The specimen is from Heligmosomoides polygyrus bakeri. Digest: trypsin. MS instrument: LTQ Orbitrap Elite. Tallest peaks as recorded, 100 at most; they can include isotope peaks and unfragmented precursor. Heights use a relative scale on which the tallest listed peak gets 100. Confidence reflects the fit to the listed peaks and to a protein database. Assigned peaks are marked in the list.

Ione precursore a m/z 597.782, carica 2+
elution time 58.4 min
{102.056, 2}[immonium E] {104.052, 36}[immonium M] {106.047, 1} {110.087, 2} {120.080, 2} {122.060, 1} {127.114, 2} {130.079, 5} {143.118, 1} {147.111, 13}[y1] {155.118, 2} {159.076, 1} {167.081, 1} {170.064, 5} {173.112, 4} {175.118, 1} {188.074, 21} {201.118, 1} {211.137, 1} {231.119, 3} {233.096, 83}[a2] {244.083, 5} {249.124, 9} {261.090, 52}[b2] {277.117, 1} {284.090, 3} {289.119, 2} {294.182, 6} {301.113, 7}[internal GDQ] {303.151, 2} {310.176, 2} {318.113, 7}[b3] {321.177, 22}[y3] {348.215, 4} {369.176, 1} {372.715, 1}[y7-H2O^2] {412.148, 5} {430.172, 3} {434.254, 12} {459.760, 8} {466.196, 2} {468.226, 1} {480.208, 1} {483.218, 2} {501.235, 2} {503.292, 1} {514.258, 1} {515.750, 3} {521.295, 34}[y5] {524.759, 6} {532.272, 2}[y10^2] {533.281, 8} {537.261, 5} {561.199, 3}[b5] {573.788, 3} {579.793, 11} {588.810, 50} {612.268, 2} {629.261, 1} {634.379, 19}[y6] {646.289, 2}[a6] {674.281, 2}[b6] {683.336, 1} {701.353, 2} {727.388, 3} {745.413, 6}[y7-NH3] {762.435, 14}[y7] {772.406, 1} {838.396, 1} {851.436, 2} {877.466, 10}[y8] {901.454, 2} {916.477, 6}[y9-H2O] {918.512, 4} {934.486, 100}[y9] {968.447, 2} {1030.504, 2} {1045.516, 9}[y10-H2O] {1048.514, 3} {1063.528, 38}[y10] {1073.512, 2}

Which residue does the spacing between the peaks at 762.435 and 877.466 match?
The observed gap, 115.031, agrees with the residue mass of aspartate (D), 115.027.

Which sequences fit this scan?
MEGDQLSLSSK
Confidence: probable, 90%

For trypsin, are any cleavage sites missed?
No site was missed.